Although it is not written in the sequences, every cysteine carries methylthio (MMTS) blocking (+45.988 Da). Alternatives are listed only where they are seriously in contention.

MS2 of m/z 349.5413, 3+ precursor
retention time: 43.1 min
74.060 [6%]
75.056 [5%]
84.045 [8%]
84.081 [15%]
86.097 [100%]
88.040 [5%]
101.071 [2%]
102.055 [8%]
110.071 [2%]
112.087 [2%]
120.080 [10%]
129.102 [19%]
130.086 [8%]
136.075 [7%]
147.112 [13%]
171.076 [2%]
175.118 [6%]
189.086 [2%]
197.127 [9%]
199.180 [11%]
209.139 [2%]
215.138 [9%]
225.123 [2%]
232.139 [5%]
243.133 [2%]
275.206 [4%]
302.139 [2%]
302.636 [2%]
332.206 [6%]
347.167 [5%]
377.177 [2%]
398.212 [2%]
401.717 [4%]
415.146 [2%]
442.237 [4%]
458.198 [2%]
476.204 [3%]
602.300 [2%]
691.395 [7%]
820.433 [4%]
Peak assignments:
* 86.097 = L/I immonium
* 129.102 = y1-H2O+
* 84.081 = K-NH3 immonium
* 147.112 = y1+
* 199.180 = a2+
* 197.127 = int. TI-H2O
* 215.138 = int. TI
* 84.045 = E-H2O immonium
* 102.055 = E immonium
* 130.086 = y1-NH3+
* 691.395 = y6+
* 74.060 = y1++
* 88.040 = D immonium
* 275.206 = y2+
* 401.717 = y7-H2O++
* 820.433 = y7+
* 442.237 = b8-NH3++
* 243.133 = int. LE
* 225.123 = int. LE-H2O
Sequence: LLESDTIKK (98%)
Molecular formula: C46H83N11O16
Calculated mass: 1045.6019 Da
Precursor error: +0.1 ppm
Share of listed intensity explained: 76%
Cleavages seen: 4 of 8
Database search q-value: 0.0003
Protein: Ubiquitin carboxyl-terminal hydrolase 2 (UBP2, Q01476)
Location: 1133-1141
Order taken from the database: S4-I7

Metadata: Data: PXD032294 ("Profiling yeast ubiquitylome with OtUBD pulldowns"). Biological source: Saccharomyces cerevisiae. Experimental condition: material: whole cell lysate, affinity pulldown eluate; medium: YPD; time: mid-exponential phase. Proteins were proteolysed with trypsin. The peptides were measured on Q Exactive.